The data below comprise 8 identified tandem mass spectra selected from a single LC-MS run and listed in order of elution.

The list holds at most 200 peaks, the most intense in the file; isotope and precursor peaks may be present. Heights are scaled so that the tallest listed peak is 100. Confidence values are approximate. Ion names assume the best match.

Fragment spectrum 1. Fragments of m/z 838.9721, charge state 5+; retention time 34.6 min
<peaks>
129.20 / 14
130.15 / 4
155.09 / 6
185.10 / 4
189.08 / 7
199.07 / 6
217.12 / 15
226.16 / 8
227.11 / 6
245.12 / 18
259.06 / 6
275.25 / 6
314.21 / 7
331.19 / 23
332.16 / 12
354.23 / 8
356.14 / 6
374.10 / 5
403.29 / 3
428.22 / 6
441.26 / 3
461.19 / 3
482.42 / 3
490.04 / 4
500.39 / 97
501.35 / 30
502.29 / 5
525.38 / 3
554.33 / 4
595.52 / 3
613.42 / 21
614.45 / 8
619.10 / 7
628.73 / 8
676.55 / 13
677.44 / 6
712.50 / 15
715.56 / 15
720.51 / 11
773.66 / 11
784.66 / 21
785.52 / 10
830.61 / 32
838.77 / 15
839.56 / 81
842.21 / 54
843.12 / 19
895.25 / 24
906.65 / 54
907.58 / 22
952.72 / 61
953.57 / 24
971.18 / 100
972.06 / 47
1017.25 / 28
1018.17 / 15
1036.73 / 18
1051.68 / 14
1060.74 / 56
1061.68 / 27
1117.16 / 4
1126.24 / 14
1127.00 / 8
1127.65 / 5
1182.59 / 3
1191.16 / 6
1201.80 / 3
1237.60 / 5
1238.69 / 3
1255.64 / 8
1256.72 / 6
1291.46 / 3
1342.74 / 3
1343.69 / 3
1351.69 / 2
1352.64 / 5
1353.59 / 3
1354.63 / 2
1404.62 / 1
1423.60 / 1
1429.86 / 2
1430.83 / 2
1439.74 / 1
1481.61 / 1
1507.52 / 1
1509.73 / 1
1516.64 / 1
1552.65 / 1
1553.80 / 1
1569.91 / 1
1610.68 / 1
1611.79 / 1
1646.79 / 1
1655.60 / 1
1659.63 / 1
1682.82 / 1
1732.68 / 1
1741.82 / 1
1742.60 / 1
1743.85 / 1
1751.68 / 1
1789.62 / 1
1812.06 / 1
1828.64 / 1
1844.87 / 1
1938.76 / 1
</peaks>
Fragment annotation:
mz,ion
275.25,y2 +KK
403.29,y3 +Q
500.39,y4 +P
613.42,y5 +I
712.50,y6 +V
1255.64,y11
628.73,y11++
1342.74,y12 +S
715.56,y13++ +S
830.61,y15++ +DD
895.25,y16++ +E
952.72,y17++ +D
1017.25,y18++ +E
1060.74,y19++ +S
1126.24,y20++ +M
331.19,b3 +KMA
428.22,b4 +P
525.38,b5 +P
490.04,b9++
554.33,b10++ +E
619.10,b11++ +E
1351.69,b12 +D
676.55,b12++
784.66,b14++ +SE
1682.82,b15 +D
842.21,b15++
906.65,b16++ +E
971.18,b17++ +E
1036.73,b18++ +M
1127.65,b30+++
129.20,y1-H2O
482.42,y4-H2O
595.52,y5-H2O
1237.60,y11-H2O
1117.16,y20-H2O++
314.21,b3-NH3
1051.68,y9-H2O or y19-H2O++
501.35,y4 isotope
614.45,y5 isotope
1256.72,y11 isotope
1343.69,y12 isotope
Peptide: KMAPPPKEVEEDSEDEEMSEDEDDSSGEEEVVIPQKK
Certainty: almost certain, 99%

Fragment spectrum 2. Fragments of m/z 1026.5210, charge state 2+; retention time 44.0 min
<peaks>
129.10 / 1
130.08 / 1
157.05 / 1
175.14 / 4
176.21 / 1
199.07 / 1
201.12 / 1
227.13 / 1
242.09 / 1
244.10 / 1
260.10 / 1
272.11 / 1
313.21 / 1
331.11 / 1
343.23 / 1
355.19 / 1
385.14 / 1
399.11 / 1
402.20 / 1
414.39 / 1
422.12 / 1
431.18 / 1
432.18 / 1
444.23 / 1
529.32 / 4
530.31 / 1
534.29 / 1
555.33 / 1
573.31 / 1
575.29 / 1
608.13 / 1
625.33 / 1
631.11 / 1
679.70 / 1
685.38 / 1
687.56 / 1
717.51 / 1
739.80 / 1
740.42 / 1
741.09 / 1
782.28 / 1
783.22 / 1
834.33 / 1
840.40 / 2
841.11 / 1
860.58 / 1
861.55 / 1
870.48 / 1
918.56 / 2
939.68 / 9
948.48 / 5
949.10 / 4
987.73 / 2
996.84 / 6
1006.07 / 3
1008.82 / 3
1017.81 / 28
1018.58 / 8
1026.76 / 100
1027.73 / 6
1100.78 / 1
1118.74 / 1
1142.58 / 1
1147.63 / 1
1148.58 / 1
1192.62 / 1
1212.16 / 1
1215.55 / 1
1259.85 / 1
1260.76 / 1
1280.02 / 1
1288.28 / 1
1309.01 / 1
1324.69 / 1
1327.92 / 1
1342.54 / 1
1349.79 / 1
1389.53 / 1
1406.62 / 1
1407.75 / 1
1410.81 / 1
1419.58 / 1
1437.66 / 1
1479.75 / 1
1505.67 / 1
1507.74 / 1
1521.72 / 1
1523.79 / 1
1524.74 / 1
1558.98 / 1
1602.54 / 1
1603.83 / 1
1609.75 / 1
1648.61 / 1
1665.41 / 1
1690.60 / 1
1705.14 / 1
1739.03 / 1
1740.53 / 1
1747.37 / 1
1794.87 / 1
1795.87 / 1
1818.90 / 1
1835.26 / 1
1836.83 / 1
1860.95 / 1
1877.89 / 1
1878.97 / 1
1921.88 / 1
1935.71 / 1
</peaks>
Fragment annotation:
mz,ion
175.14,y1 +R
1118.74,y8
529.32,b5
939.68,b15++
1017.81,precursor-H2O++
530.31,b5 isotope
Peptide: SRLGDLYEEEMRELRR
Certainty: highly likely, 90%

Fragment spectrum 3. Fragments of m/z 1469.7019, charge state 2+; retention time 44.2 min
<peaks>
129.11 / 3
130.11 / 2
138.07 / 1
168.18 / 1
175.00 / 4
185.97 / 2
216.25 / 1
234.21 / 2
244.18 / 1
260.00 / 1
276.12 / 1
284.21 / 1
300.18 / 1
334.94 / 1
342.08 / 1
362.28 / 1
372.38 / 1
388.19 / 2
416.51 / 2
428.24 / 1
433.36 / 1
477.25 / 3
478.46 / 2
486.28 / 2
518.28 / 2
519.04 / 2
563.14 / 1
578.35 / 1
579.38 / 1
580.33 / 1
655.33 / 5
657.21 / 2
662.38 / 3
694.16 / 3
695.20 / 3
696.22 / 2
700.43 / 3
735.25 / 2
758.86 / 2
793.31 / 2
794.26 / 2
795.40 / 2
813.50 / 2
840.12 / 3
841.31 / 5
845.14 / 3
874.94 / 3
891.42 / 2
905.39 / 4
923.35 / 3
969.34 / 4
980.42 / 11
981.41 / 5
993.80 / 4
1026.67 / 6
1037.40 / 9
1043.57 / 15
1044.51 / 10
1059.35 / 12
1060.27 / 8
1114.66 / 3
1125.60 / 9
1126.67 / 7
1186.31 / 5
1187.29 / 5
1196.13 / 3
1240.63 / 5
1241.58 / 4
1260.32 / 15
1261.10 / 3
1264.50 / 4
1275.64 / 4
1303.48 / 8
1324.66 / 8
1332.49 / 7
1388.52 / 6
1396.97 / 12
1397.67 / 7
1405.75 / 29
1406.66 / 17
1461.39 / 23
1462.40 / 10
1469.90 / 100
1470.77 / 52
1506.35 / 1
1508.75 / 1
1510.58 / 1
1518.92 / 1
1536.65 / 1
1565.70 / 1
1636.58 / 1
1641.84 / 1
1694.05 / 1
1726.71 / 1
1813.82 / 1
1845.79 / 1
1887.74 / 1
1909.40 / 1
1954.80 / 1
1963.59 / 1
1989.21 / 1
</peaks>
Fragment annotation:
mz,ion
518.28,y4
655.33,y5 +H
841.31,y7 +SV
969.34,y8 +K
1026.67,y9 +G
1125.60,y10 +V
1240.63,y11 +D
1405.75,y24++
662.38,b5
793.31,b6 +M
1037.40,b8 +ED
1813.82,b15
1275.64,b22++
129.11,y1-H2O
905.39,b7-NH3
1264.50,b10-NH3
1565.70,b13-H2O
1396.97,b24++ or y24-H2O++
1126.67,y10 isotope
1241.58,y11 isotope
Peptide: QFRTEMEDLMSSKDDVGKSVHELEK
Certainty: almost certain, 99%

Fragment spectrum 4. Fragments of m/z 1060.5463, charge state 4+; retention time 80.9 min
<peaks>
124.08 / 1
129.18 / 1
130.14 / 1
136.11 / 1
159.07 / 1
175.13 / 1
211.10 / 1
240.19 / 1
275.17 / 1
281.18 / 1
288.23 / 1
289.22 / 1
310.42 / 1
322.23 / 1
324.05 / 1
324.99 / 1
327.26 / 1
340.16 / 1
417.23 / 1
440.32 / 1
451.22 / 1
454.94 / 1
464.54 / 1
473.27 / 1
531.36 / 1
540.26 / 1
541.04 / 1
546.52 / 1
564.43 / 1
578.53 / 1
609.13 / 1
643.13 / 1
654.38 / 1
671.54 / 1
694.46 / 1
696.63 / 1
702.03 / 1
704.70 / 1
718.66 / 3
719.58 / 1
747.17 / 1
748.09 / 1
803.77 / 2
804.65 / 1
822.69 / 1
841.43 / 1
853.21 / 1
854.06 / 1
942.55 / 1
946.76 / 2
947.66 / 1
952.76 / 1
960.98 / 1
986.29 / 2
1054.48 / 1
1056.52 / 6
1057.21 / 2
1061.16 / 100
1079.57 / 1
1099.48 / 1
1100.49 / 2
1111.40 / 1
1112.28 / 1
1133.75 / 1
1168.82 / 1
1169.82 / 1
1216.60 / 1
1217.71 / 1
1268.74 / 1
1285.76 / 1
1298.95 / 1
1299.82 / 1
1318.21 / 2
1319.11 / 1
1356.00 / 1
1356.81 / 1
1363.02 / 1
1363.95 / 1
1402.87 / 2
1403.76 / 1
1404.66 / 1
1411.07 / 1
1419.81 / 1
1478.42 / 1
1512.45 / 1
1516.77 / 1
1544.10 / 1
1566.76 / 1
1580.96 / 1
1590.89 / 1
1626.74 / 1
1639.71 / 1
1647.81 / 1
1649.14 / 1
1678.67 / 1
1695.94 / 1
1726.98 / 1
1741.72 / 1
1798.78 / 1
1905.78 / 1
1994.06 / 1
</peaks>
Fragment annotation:
mz,ion
175.13,y1 +R
288.23,y2 +L
531.36,y4 +NE
694.46,y5 +Y
841.43,y6 +F
942.55,y7 +T
1079.57,y8 +H
1216.60,y9 +H
609.13,y9++
702.03,y10++ +W
822.69,y12++ +KI
952.76,y14++ +ME
1217.71,y18++
1402.87,y22++
327.26,b3 +RGI
440.32,b4 +L
654.38,b6 +TL
718.66,b12++
747.17,b13++ +G
803.77,b14++ +I
853.21,b15++ +V
960.98,b17++ +TN
1111.40,b19++ +WD
1168.82,b20++ +D
1363.02,b23++ +MEK
946.76,b24+++ +I
1054.48,b26+++ +WH
1133.75,b28+++ +HT
129.18,a1
136.11,immonium Y
Peptide: RGILTLK[Methyl]YPIEHGIVTNWDDMEKIWHHTFYNELR
Certainty: highly likely, 95%

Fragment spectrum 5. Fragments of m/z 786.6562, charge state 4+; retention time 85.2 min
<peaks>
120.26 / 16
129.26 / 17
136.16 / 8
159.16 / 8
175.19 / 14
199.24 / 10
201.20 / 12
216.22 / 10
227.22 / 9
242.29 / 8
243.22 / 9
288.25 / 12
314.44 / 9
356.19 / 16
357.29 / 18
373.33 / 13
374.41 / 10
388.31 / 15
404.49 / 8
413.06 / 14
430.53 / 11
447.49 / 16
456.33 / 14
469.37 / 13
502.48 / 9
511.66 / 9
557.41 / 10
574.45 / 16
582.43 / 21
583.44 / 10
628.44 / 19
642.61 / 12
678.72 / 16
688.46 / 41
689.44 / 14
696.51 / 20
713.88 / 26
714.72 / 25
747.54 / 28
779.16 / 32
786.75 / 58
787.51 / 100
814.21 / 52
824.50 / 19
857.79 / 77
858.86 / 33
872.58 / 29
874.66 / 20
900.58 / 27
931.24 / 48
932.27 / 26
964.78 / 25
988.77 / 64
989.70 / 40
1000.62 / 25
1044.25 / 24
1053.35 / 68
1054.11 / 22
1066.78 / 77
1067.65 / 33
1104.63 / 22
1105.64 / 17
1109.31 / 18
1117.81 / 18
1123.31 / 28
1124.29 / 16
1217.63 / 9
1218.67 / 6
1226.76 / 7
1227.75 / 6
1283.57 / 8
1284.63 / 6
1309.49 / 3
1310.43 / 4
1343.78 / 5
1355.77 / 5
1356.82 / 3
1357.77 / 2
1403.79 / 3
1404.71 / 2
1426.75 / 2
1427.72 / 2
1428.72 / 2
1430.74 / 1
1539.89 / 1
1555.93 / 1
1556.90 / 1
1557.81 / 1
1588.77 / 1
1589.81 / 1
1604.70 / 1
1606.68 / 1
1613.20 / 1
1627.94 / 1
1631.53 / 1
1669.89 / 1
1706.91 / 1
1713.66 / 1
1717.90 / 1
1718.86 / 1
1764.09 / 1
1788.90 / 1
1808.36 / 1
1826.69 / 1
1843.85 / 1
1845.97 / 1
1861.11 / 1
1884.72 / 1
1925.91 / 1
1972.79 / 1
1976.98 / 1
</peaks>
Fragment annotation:
mz,ion
175.19,y1 +R
373.33,y3 +VV
502.48,y4 +E
872.58,y7 +LQE
1000.62,y8 +K
557.41,y9++ +L
1226.76,y10 +L
1355.77,y11 +E
678.72,y11++
713.88,y12++ +A
1555.93,y13 +E
814.21,y14++ +A
857.79,y15++ +S
931.24,y16++ +F
988.77,y17++ +D
1053.35,y18++ +E
356.19,b3 +FAH
469.37,b4 +L
582.43,b5 +L
696.51,b6 +N
824.50,b7 +Q
413.06,b7++
456.33,b8++ +S
1283.57,b11 +QED
642.61,b11++
1588.77,b14 +FSA
1788.90,b16 +EA
1044.25,y18-H2O++
201.20,b2-H2O
583.44,b5 isotope
1227.75,y10 isotope
1284.63,b11 isotope
1356.82,y11 isotope
1556.90,y13 isotope
1589.81,b14 isotope
Peptide: FAHLLNQSQEDFSAEAELLKLQEEVVR
Certainty: almost certain, 99%

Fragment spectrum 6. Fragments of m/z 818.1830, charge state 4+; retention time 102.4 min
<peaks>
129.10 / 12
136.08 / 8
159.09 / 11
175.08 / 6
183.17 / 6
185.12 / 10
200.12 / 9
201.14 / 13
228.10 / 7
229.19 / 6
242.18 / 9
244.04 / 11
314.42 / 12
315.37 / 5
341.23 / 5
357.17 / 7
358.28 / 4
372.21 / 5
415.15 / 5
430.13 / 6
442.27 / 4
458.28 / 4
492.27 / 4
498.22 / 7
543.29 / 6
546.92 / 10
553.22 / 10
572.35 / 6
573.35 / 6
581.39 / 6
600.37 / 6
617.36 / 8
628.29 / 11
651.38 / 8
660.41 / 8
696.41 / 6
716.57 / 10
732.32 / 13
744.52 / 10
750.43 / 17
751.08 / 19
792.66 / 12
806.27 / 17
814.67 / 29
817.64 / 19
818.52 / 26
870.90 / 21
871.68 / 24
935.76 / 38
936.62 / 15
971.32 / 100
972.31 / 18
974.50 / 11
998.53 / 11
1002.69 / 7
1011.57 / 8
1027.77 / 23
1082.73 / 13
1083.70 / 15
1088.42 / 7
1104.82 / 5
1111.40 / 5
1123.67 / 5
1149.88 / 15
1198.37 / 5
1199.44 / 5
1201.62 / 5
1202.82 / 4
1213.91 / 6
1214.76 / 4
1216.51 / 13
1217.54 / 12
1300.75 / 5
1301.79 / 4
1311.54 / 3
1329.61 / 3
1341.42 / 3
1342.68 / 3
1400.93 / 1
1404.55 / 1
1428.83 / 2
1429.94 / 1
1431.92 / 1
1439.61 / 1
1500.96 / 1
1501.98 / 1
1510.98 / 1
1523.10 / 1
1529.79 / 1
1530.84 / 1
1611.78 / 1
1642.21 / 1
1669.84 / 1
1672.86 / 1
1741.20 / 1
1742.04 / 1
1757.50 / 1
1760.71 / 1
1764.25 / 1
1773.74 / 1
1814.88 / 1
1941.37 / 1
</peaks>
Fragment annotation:
mz,ion
716.57,y6
1201.62,y10
1300.75,y11 +V
651.38,y11++
750.43,y13++ +AQ
814.67,y14++ +Q
870.90,y15++ +L
935.76,y16++ +E
971.32,y17++ +A
1027.77,y18++ +I
415.15,b4
732.32,b7 +TTD
1088.42,b10 +LQD
1216.51,b11 +Q
1329.61,b12 +I
1529.79,b14 +AE
129.10,y1-H2O
1082.73,y19-H2O++
498.22,b5-H2O
1311.54,b12-H2O
1083.70,b20-H2O++
201.14,a2
1202.82,y10 isotope
1217.54,b11 isotope
1301.79,y11 isotope
Peptide: LDGETTDLQDQIAELQAQVDELKVQLTKK
Certainty: almost certain, 99%

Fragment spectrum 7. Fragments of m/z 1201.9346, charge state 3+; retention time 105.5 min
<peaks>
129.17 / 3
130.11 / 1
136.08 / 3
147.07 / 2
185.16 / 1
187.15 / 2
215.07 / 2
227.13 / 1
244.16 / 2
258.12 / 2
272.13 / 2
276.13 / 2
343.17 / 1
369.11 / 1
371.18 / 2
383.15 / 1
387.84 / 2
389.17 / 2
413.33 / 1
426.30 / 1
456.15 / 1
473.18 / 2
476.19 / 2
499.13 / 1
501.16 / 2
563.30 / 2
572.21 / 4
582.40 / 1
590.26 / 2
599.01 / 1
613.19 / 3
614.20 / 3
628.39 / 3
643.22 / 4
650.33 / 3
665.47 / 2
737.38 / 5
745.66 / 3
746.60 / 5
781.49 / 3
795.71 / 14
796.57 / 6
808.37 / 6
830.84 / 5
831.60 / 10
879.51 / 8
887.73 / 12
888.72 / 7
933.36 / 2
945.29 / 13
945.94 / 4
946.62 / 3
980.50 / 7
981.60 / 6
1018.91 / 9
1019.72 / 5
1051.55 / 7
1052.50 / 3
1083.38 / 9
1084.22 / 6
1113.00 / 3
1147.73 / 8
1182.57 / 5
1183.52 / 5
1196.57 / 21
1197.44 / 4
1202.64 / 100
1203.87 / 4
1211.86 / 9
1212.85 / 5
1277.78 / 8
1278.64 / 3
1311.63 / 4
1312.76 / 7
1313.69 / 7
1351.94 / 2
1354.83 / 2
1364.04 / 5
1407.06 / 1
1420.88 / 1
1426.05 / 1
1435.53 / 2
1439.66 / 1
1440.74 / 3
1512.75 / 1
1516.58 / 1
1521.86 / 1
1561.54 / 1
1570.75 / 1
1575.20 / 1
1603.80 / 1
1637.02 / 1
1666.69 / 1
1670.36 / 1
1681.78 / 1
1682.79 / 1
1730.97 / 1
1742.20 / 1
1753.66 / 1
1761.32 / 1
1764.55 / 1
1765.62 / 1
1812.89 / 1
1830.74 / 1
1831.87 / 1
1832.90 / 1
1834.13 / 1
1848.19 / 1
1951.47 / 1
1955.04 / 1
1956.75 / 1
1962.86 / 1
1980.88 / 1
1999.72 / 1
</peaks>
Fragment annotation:
mz,ion
147.07,y1 +K
276.13,y2 +E
389.17,y3 +L
476.19,y4 +S
563.30,y5 +S
650.33,y6 +S
737.38,y7 +S
369.11,y7++
808.37,y8 +A
879.51,y9 +A
980.50,y10 +T
1051.55,y11 +A
1182.57,y12 +M
1311.63,y13 +E
1830.74,y17
1681.78,y30++
795.71,b13++
830.84,b14++ +A
887.73,b15++ +L
945.29,b16++ +D
1018.91,b17++ +F
1083.38,b18++ +E
1211.86,b20++ +QE
1312.76,b22++ +MA
129.17,y1-H2O
258.12,y2-H2O
371.18,y3-H2O
215.07,a2
136.08,immonium Y
981.60,y10 isotope
1052.50,y11 isotope
1831.87,y17 isotope
Peptide: EIVRDIKEKLCYVALDFEQEMATAASSSSLEK
Certainty: almost certain, 98%

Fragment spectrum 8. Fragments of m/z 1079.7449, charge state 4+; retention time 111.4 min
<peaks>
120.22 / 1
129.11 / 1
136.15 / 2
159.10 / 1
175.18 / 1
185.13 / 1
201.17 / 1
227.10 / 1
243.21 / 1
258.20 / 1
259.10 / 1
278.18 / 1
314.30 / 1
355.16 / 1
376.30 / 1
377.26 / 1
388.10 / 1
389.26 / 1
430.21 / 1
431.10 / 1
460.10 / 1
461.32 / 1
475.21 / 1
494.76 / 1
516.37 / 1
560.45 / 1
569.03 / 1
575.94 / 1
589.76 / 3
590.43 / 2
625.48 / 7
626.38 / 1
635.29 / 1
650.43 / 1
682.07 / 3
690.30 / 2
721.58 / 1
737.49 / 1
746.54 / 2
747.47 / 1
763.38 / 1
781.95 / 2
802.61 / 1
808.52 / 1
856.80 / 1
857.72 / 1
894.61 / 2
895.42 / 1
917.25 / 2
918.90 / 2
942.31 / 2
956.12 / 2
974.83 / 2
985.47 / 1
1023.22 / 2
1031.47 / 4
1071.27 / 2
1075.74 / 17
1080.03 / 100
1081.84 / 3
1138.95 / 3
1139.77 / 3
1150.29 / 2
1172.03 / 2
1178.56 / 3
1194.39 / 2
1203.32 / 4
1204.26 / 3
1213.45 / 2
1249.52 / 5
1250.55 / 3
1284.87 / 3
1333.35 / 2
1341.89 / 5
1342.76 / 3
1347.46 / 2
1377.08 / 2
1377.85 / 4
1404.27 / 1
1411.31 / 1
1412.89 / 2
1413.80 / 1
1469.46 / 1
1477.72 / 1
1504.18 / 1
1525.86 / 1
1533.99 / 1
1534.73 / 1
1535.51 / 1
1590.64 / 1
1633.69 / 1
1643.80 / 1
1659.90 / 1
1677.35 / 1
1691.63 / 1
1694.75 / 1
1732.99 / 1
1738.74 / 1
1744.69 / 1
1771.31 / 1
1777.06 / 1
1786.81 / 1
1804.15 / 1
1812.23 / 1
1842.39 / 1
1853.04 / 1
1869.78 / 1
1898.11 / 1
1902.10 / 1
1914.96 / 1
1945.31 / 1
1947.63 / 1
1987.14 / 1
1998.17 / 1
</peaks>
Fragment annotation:
mz,ion
175.18,y1 +R
377.26,y3 +MA
635.29,y5 +EE
763.38,y6 +K
894.61,y7 +M
569.03,y9++ +QN
690.30,y11++ +EI
1081.84,y18++
721.58,y18+++
1138.95,y19++ +D
1377.85,y23++
918.90,y23+++
1477.72,y25++ +EA
243.21,b2 +[Gln->pyro-Glu]-QM
917.25,b7
1031.47,b8 +N
516.37,b8++
1178.56,b9 +F
589.76,b9++
682.07,b11++ +AL
746.54,b12++ +E
781.95,b13++ +A
956.12,b16++ +ANY
1213.45,b21++
1333.35,y22-H2O++
120.22,immonium F
136.15,immonium Y
895.42,y7 isotope
Peptide: [Gln->pyro-Glu]-QMREMEENFALEAANYEDTIGRLQDEIQNMKEEMAR
Certainty: almost certain, 99%

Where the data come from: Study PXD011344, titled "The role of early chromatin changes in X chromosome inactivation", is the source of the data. The analysed material came from Mus musculus. The proteins underwent trypsin digestion. How were the spectra acquired? On Orbitrap Fusion, using HCD. Fragment m/z values are accurate only to about 0.5.